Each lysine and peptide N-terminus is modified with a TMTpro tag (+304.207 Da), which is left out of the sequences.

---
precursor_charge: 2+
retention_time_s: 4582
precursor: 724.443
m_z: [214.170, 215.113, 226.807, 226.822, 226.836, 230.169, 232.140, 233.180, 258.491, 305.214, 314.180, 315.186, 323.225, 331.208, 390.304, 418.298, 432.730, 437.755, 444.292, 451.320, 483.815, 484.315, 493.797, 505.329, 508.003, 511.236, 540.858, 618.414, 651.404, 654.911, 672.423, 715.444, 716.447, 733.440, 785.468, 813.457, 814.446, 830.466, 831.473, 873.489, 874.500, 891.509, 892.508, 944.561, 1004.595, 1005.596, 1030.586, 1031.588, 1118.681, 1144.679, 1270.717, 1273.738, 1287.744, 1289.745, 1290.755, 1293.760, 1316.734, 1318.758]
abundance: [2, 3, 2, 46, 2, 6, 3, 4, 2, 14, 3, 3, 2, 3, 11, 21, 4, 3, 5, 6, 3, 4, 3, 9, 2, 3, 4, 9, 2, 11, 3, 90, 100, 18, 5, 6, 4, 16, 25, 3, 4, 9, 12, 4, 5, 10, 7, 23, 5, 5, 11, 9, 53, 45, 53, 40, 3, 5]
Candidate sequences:
* LSLN[Deamidated]GTIIVGR [99%]
PTMs: deamidation on N4
Chemical formula: C58[13C]7H115N15[15N]2O19
Calculated monoisotopic mass: 1446.8731 Da
Matched intensity: 29%
Backbone bonds with an ion: 8 of 10
Measured neutral mass: 1446.871 Da
Peak annotations: 215.113 (y2-NH3) | 232.140 (y2) | 305.214 (cleaved tag) | 314.180 (y3-NH3) | 331.208 (y3) | 390.304 (a1) | 418.298 (b1) | 444.292 (y4) | 505.329 (b2) | 618.414 (b3) | 715.444 (y7) | 733.440 (b4) | 830.466 (y8) | 891.509 (b6) | 1004.595 (b7) | 1030.586 (y10)

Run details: The proteins underwent trypsin digestion. Instrument: Orbitrap Fusion Lumos.